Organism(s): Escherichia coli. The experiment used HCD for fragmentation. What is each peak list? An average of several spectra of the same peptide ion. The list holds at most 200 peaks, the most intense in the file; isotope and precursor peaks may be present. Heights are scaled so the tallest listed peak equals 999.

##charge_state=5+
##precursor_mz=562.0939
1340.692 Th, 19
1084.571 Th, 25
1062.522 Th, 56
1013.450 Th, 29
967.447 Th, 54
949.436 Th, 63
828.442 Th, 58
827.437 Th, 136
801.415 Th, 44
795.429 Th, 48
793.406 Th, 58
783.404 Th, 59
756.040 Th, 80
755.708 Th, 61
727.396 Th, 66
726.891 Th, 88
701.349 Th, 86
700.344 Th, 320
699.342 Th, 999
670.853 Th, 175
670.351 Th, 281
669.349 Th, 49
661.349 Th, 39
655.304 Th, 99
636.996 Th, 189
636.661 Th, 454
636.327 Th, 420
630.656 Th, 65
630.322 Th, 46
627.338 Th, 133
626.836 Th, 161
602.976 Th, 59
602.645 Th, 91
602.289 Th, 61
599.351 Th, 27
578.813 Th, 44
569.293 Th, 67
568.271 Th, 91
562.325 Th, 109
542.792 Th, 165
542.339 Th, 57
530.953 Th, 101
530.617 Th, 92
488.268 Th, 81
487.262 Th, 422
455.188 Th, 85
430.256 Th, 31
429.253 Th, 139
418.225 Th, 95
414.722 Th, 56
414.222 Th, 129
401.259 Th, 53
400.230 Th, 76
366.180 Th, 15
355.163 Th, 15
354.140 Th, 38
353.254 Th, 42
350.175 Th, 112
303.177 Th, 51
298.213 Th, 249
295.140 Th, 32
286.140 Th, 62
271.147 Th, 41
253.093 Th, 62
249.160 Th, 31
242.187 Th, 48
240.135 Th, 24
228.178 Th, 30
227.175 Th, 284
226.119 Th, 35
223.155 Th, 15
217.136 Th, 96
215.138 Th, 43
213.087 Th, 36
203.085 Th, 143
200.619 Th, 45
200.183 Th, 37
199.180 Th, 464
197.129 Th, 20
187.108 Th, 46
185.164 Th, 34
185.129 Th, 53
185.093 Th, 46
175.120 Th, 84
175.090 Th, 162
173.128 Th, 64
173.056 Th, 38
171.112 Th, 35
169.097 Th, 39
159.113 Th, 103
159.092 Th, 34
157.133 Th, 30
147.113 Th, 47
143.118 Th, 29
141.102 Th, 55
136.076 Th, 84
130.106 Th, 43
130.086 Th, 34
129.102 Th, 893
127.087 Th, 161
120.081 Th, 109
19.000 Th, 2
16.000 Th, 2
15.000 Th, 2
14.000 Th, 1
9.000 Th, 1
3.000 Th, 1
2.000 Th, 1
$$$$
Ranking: {"ILAMLGDSVTTDHISPAGSIKPDSPAGR": 0.99}
Elemental formula: C120H200N34O41S; Explained intensity: 76%; Bond coverage: 19 of 27
Labelled peaks:
141.102,internal-PA-CO
143.118,internal-LG-CO
157.133,internal-LA-CO
159.113,internal-SV-CO
169.097,internal-PA
171.112,internal-LG
173.056,internal-GD
175.090,internal-AM-CO
175.120,y1
185.093,internal-SP
185.129,internal-LA
187.108,internal-SV
199.180,a2
200.183,a2 13C
200.619,y4 2+
203.085,internal-AM
213.087,internal-PD
226.119,internal-PAG
227.175,b2
228.178,b2 13C
242.187,internal-IK
253.093,internal-DH
286.140,internal-LGD
298.213,b3
303.177,y3
350.175,y7 2+
354.140,internal-TDH
366.180,internal-DHI
400.230,y4
401.259,a4
414.222,y8 2+
414.722,y8 2+ 13C
418.225,y13 3+
429.253,b4
430.256,b4 13C
455.188,internal-TTDH
487.262,y5
488.268,y5 13C
530.617,y16 3+
530.953,y16 3+ 13C
542.339,b5
542.792,y11 2+
602.289,y6
602.645,y18 3+
602.976,y18 3+ 13C
626.836,y13 2+
627.338,y13 2+ 13C
636.327,y19 3+
636.661,y19 3+ 13C
636.996,y19 3+ 13C2
661.349,y14-H2O 2+
669.349,y20 3+
670.351,y14 2+
670.853,y14 2+ 13C
699.342,y7
700.344,y7 13C
701.349,y7 13C2
726.891,y15 2+
727.396,y15 2+ 13C
755.708,y23 3+
756.040,y23 3+ 13C
783.404,b8-H2O
793.406,y24 3+
795.429,y16 2+
801.415,b8
827.437,y8
828.442,y8 13C
1084.571,y11